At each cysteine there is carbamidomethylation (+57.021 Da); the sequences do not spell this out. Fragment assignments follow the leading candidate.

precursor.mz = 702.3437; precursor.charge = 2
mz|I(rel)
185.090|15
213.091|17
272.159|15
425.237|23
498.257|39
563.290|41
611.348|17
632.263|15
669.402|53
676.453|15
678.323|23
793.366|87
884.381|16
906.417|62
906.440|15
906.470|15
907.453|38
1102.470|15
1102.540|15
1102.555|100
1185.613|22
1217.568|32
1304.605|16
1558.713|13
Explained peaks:
* 563.290 = y4
* 678.323 = y5 +D
* 793.366 = y6 +D
* 906.440 = y7 +I
* 1102.555 = y9 +PV
* 1217.568 = y10 +D
* 1304.605 = y11 +S
* 498.257 = b5
* 611.348 = b6 +I
* 185.090 = internal DP-CO
* 213.091 = internal DP
* 425.237 = internal DPVI
ID: VSDPVIDDYQPR (prob. 99%)
Molecular formula: C61H94N16O22 | Mass error: -0.0 ppm | Share of listed intensity explained: 59% | Backbone bonds with an ion: 7 of 11 | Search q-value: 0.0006 | Protein: Trematode PH-like domain-containing protein (T265_14556, A0A074Z9M6) | Location: 218-229 | Organism: Opisthorchis viverrini | Residues whose order the peaks leave open: P4-V5, Y9-R12

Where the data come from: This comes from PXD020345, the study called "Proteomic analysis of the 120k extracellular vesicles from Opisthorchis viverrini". Taxonomy: Opisthorchis viverrini. The sample: material: 120k extracellular vesicles from adult worm excretory/secretory products; medium: RPMI 1640 with 1% glucose; extract: intravesicular cargo proteins (sonication release); fraction: gel slice 4. Digestion: trypsin. Spectra from TripleTOF 6600.